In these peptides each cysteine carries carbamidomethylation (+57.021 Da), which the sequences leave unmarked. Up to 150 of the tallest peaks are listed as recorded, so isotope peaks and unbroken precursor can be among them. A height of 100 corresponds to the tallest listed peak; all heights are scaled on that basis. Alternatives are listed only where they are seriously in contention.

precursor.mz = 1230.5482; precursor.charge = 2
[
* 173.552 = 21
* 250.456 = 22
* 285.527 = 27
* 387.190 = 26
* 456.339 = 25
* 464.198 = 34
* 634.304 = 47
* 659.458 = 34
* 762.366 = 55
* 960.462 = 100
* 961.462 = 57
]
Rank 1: SDLAQLGGGGGGGDDNEPTGAGISDDK (about even, 60%)
Neutral mass: 2459.082 Da
Fragment ions: 464.198 y4, 634.304 y6 +GI, 762.366 y8 +GA, 960.462 y10 +PT, 387.190 b4, 961.462 y10 isotope

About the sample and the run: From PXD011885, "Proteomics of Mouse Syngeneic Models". This sample is of Mus musculus origin. Sample details: strain: CT26; tumor type: colorectal cancer; extract: membrane-enriched fraction. The enzyme used for digestion was trypsin. Acquisition: HCD on Q Exactive.